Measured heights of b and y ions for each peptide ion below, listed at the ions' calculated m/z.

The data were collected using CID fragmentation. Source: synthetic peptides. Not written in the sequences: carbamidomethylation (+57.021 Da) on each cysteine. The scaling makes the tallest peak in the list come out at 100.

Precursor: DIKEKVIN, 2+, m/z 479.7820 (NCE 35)
BEGIN PEAKS
- [229.1183, 6] <b2>
- [246.1448, 5] <y2>
- [357.2133, 11] <b3>
- [365.7265, 46] <y6 2+>
- [413.7553, 15] <b7 2+>
- [422.2686, 100] <y7 2+>
- [473.3082, 4] <y4>
- [486.2558, 2] <b4>
- [602.3508, 22] <y5>
- [614.3508, 3] <b5>
- [713.4192, 10] <b6>
- [730.4457, 20] <y6>
- [826.5033, 11] <b7>
END PEAKS

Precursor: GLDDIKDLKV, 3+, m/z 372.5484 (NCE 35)
BEGIN PEAKS
- [171.1128, 9] <b2>
- [358.2393, 20] <y6 2+>
- [359.2653, 3] <y3>
- [401.1667, 5] <b4>
- [415.7527, 1] <y7 2+>
- [473.2662, 100] <y8 2+>
END PEAKS

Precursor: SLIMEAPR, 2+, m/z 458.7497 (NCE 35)
BEGIN PEAKS
- [175.1190, 2] <y1>
- [201.1234, 46] <b2>
- [272.1717, 17] <y2>
- [302.1496, 2] <y5 2+>
- [314.2074, 51] <b3>
- [343.2088, 24] <y3>
- [358.6916, 59] <y6 2+>
- [415.2336, 3] <y7 2+>
- [445.2479, 19] <b4>
- [472.2514, 42] <y4>
- [574.2905, 16] <b5>
- [603.2919, 100] <y5>
- [645.3276, 10] <b6>
- [716.3760, 99] <y6>
- [742.3804, 1] <b7>
END PEAKS